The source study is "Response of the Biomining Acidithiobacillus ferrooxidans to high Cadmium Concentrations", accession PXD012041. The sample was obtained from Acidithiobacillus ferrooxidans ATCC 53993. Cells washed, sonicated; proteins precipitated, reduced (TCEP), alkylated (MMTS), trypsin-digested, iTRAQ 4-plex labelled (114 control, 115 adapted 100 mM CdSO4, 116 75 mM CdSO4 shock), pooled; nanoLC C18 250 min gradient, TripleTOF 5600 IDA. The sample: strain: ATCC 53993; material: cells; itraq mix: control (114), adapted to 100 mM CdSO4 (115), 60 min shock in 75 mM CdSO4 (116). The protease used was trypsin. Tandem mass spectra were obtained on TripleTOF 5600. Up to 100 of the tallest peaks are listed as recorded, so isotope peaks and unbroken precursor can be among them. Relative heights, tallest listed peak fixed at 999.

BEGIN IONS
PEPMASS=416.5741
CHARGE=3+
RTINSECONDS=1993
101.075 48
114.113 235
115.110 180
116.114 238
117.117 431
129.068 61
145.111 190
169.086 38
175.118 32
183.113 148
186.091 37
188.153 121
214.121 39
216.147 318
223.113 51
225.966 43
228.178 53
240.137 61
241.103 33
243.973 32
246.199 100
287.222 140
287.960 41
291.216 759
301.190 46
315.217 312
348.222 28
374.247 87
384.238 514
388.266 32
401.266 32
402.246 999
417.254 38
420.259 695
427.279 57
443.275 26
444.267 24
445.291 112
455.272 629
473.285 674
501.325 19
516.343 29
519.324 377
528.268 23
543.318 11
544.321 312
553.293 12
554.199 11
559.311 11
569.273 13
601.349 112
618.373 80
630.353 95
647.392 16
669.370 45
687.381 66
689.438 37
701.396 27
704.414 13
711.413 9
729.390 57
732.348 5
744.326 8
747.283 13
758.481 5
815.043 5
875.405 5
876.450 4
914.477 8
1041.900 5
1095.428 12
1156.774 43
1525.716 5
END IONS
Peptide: [+144.1021]-AVSAAGQVEK[+144.1021] - 0.99
Calculated monoisotopic mass: 1246.7125 Da | Error: -9.6 ppm | Bonds covered: 9 of 9 | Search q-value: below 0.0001 | Protein match: Large ribosomal subunit protein bL31 (rpmE, B5ENM4) | Protein's organism: Acidithiobacillus ferrooxidans | Precursor neutral mass: 1246.700 Da | Residues whose order the peaks leave open: none
Fragment ions: 291.22 -> y1 +K[+144.1021], 420.26 -> y2 +E, 519.32 -> y3 +V, 647.39 -> y4 +Q, 704.41 -> y5 +G, 216.15 -> b1 +[+144.1021]-A, 315.22 -> b2 +V, 402.25 -> b3 +S, 473.29 -> b4 +A, 544.32 -> b5 +A, 601.35 -> b6 +G, 729.39 -> b7 +Q, 501.33 -> y3-H2O, 630.35 -> y4-NH3, 687.38 -> y5-NH3, 384.24 -> b3-H2O, 455.27 -> b4-H2O, 188.15 -> a1, 287.22 -> a2, 374.25 -> a3, 445.29 -> a4, 145.11 -> intact tag, 114.11 -> tag reporter, 115.11 -> tag reporter, 116.11 -> tag reporter, 117.12 -> tag reporter